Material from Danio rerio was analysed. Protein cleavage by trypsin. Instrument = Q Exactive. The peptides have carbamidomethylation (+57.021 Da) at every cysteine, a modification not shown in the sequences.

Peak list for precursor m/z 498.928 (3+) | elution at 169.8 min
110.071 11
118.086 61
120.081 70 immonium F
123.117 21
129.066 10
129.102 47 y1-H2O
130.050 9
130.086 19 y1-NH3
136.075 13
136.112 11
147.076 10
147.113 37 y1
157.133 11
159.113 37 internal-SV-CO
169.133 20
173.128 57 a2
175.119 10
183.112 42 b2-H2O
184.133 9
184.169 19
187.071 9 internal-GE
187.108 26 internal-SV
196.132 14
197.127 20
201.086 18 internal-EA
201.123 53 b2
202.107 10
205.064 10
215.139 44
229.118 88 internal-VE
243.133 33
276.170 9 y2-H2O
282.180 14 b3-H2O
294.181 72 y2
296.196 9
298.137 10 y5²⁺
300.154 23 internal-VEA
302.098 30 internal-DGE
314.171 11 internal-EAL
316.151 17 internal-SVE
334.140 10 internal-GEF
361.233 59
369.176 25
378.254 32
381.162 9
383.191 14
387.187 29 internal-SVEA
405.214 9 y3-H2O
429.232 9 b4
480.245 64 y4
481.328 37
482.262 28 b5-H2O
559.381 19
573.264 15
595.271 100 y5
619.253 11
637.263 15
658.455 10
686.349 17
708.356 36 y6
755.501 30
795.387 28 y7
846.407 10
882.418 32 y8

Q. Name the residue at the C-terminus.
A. K = lysine.

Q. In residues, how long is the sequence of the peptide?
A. 14 residues.

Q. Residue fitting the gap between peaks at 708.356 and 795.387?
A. The residue mass of serine (S) is 87.032, which matches the gap of 87.031.

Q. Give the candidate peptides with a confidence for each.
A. LSVEALSSLDGEFK (very high)

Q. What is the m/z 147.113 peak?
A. Ion y1 is the peak at m/z 147.113: the last residue (K), charge 1+.

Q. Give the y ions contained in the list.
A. y1, y2, y4, y5, y6, y7 and y8.

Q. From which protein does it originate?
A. creatine kinase (ckma, A2BHA3), residues 157 to 170.